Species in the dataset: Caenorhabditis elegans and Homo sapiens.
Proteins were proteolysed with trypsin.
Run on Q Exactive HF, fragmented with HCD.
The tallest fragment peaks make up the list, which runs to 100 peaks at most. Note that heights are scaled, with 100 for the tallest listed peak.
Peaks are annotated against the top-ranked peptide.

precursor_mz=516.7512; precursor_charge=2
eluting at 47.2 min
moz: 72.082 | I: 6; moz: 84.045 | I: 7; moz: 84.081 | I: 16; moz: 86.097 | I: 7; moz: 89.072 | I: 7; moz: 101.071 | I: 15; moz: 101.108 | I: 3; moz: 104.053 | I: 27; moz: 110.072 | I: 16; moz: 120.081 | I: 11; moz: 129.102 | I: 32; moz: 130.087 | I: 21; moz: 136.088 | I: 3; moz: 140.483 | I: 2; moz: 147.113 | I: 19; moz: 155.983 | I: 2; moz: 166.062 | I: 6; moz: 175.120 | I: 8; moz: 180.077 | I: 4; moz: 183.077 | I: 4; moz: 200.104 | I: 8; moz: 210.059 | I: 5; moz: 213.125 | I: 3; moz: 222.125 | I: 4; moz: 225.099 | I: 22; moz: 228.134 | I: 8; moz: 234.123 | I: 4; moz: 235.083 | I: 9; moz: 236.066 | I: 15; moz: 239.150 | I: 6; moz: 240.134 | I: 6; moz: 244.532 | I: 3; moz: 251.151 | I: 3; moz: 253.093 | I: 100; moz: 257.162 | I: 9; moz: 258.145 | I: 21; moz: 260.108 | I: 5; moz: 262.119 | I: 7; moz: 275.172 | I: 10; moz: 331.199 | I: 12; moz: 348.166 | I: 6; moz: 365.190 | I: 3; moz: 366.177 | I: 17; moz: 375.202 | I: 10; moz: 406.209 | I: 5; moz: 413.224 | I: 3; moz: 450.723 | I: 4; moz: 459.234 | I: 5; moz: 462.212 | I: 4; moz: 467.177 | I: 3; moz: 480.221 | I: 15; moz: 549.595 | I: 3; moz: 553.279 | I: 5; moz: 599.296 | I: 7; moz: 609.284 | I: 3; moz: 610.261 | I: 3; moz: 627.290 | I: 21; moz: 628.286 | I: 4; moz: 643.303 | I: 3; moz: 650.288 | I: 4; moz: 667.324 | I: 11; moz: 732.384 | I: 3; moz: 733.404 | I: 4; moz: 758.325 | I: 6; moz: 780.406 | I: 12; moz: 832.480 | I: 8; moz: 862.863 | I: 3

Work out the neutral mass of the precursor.
By the relation M = (m/z − 1.00728) × 2, M is 1031.488 Da.

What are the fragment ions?
147.11 → y1 +K
275.17 → y2 +Q
406.21 → y3 +M
553.28 → y4 +F
667.32 → y5 +N
780.41 → y6 +I
459.23 → y7^2 +H
253.09 → b2 +DH
366.18 → b3 +I
480.22 → b4 +N
627.29 → b5 +F
758.33 → b6 +M
129.10 → y1-18
130.09 → y1-17
257.16 → y2-18
258.15 → y2-17
450.72 → y7-17^2
235.08 → b2-18
348.17 → b3-18
462.21 → b4-18
609.28 → b5-18
610.26 → b5-17
225.10 → a2
599.30 → a5
228.13 → internal IN
234.12 → internal NF-28
251.15 → internal HI
260.11 → internal MQ
262.12 → internal NF
375.20 → internal INF
84.05 → imm(Q-17)
84.08 → imm(K-17)
86.10 → imm(L/I)
101.07 → imm(Q)
101.11 → imm(K)
104.05 → imm(M)
110.07 → imm(H)
120.08 → imm(F)

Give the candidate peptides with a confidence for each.
DHINFMQK [99%]

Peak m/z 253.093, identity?
The peak at m/z 253.093 comes from b2, that is, the first 2 residues (DH), charge 1+.

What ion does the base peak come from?
You are looking at b2 at m/z 253.093, which corresponds to the first 2 residues (DH), charge 1+.

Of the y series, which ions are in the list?
y1, y2, y3, y4, y5, y6 and y7.

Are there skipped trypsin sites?
No.